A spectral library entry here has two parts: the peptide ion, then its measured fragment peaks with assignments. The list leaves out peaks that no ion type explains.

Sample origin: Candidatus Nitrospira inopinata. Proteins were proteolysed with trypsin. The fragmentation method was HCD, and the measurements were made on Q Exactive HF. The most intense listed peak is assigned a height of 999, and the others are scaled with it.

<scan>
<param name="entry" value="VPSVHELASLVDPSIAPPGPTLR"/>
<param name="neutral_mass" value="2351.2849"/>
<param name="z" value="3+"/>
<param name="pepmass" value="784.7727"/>
<m_z>167.082 169.098 173.129 175.120 185.093 201.124 213.088 280.166 282.109 298.177 300.120 320.694 369.219 451.741 486.305 517.289 520.290 543.327 550.264 553.324 624.337 640.380 649.332 663.348 707.380 719.422 720.408 737.432 762.417 808.470 833.454 902.475 920.486 1008.588 1015.560 1033.571 1105.640 1132.640 1220.667 1229.658 1247.667 1413.742</m_z>
<I>69 20 23 40 95 28 20 63 118 74 45 72 328 26 21 38 30 54 24 26 78 196 69 34 22 36 60 999 71 399 109 85 81 66 116 124 189 135 46 24 191 28</I>
<annotation>"internal PS-H2O" "internal AP" "internal SL-CO" "y1" "internal PS" "internal SL" "internal DP" "internal PSI-H2O" "internal DPS-H2O" "internal PSI" "internal DPS" "y6++" "y7++" "b9-H2O++" "y4" "b10++" "b5" "y5" "internal PSVHE" "y11++" "b12++" "y6" "b6" "internal PSVHEL" "b14-H2O++" "y7-H2O" "y7-NH3" "y7" "b7" "y8" "b8" "b9-H2O" "b9" "y10" "b10-H2O" "b10" "y11" "b11" "y12" "b12-H2O" "b12" "b14-H2O"</annotation>
</scan>
Chance of being right: 0.99

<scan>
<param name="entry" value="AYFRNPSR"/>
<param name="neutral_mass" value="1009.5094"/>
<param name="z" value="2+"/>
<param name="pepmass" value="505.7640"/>
<m_z>70.066 112.087 120.081 136.076 157.109 158.093 175.119 207.113 235.108 262.154 342.178 359.205 380.199 388.712 456.220 461.730 470.244 473.248 496.758 497.251 538.278 612.322 624.326 635.294 652.321 759.391 808.411 818.394 836.407 922.453</m_z>
<I>479 201 254 649 47 132 922 999 293 50 74 270 116 102 126 135 77 339 344 262 139 268 50 43 214 663 154 59 196 63</I>
<annotation>"imm P" "imm R-NH3" "imm F" "imm Y" "y1-H2O" "y1-NH3" "y1" "a2" "b2" "y2" "y3-NH3" "y3" "y6-NH3++" "y6++" "y4-NH3" "y7-NH3++" "y7++" "y4" "precursor-H2O++" "precursor-NH3++" "b4" "y5-NH3" "a5" "b5-NH3" "b5" "y6-NH3" "a7" "b7-H2O" "b7" "y7-NH3"</annotation>
</scan>
Chance of being right: 0.99

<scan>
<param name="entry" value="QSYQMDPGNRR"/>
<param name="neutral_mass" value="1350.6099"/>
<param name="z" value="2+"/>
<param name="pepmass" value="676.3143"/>
<m_z>101.072 112.087 136.076 175.119 188.104 198.088 216.098 291.659 292.129 300.173 331.220 361.151 362.134 375.134 379.162 425.226 485.259 489.210 490.193 507.220 538.198 568.767 582.312 599.338 612.283 620.249 621.233 667.307 667.801 697.338 735.278 753.289 828.381 956.437 1119.505</m_z>
<I>70 45 225 305 30 52 80 61 128 999 21 67 47 72 128 180 15 53 133 47 64 16 303 940 18 17 31 140 257 37 249 112 33 22 19</I>
<annotation>"a1" "imm R-NH3" "imm Y" "y1" "a2" "b2-H2O" "b2" "y5-NH3++" "internal YQ" "y5++" "y2" "b3-H2O" "b3-NH3" "internal QMD" "b3" "internal PGNR" "y4-NH3" "b4-H2O" "b4-NH3" "b4" "internal YQMD" "y9++" "y5-NH3" "y5" "y10++" "b5-H2O" "b5-NH3" "precursor-H2O++" "precursor-NH3++" "y6-NH3" "b6-H2O" "b6" "y7-NH3" "y8-NH3" "y9-NH3"</annotation>
</scan>
Chance of being right: 0.99

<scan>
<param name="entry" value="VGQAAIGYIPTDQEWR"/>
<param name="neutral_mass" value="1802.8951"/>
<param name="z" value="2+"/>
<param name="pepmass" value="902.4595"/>
<m_z>129.103 136.076 157.098 171.113 175.119 186.088 200.103 242.151 256.166 257.125 271.141 285.156 313.188 328.162 334.177 356.194 361.199 399.237 405.212 410.204 427.231 523.289 540.316 571.237 618.301 760.401 893.949 914.403 931.428 1044.513 1207.578 1264.599 1377.684 1448.719 1519.755</m_z>
<I>53 84 57 36 202 74 63 76 123 141 68 262 34 196 34 117 171 55 46 119 239 41 58 36 328 59 38 65 921 255 210 999 369 170 81</I>
<annotation>"a2" "imm Y" "b2" "internal IG" "y1" "internal GQ" "internal QA" "internal AIG" "internal AAI" "internal GQA" "internal QAA" "b3" "internal AAIG" "internal GQAA" "internal IGY" "b4" "y2" "a5" "internal AIGY" "b5-NH3" "b5" "b6-NH3" "b6" "internal PTDQE" "y4" "b8" "precursor-NH3++" "y7-NH3" "y7" "y8" "y9" "y10" "y11" "y12" "y13"</annotation>
</scan>
Chance of being right: 0.99

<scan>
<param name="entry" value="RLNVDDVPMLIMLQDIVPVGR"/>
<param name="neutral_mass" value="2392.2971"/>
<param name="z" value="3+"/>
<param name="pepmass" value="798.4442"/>
<m_z>169.134 175.120 197.129 213.160 217.138 228.135 229.101 232.141 242.150 244.093 245.132 342.185 357.178 411.235 428.263 455.243 520.765 527.331 577.306 633.851 640.416 713.360 755.443 812.428 865.487 866.476 883.502 996.589 1040.522 1125.605 1127.628 1153.606 1238.693 1240.711 1266.694 1397.726</m_z>
<I>129 394 114 74 193 78 104 131 98 97 110 144 198 104 999 262 111 377 350 154 357 315 464 603 88 97 452 317 659 118 325 534 127 108 218 141</I>
<annotation>"internal VP-CO" "y1" "internal VP" "internal IV" "internal ML-CO" "internal LN" "internal PM" "y2" "internal LQ" "internal QD" "internal ML" "internal PML" "internal LQD" "y4-NH3" "y4" "b8++" "b9++" "y5" "b10++" "b11++" "y6" "b6" "y7" "b7" "y8-H2O" "y8-NH3" "y8" "y9" "b9" "a10" "y10" "b10" "a11" "y11" "b11" "b12"</annotation>
</scan>
Chance of being right: 0.99